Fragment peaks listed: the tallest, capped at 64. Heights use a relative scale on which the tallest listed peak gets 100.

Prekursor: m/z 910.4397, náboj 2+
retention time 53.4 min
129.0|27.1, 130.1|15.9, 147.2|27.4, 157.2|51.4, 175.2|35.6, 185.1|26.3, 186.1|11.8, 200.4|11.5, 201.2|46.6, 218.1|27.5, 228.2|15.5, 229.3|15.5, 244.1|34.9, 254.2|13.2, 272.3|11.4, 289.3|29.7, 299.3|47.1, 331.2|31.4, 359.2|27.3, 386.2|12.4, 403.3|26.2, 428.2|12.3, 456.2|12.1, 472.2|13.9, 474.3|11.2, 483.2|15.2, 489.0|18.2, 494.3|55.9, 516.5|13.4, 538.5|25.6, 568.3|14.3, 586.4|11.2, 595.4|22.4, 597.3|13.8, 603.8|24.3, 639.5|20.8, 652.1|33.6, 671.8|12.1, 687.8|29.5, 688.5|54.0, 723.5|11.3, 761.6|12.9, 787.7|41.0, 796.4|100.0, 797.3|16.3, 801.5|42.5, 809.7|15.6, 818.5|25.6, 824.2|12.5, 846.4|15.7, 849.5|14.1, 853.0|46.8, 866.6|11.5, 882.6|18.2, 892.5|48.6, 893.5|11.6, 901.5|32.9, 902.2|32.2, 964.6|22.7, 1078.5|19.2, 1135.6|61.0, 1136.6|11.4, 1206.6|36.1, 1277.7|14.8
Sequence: AINEDAAGNYIH[Carbamidomethyl]YGVR - 75%; alternatively something else - 25%
Observed mass: 1818.865 Da
Matched peaks: a2 = 157.2, y1 = 175.2, b2 = 185.1, b3 = 299.3, y3 = 331.2, b4 = 428.2, y4 = 494.3, y9 2+ = 568.3, a6 = 586.4, b6-NH3 = 597.3, y10 2+ = 603.8, y11 2+ = 639.5, y5 = 688.5, y13 2+ = 761.6, y6 = 801.5, y14 2+ = 818.5, parent-H2O 2+ = 901.5, y7 = 964.6, y8 = 1078.5, y9 = 1135.6, y9 isotope = 1136.6, y10 = 1206.6, y11 = 1277.7

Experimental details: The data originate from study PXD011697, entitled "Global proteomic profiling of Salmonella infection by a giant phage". Sample origin: Salmonella phage SPN3US. Recorded for this sample: material: cells; medium: M9CA medium with glucose. The peptides come from proteins digested with trypsin. The experiment used Orbitrap Fusion Lumos as its mass spectrometer. Fragment m/z values are accurate only to about 0.5.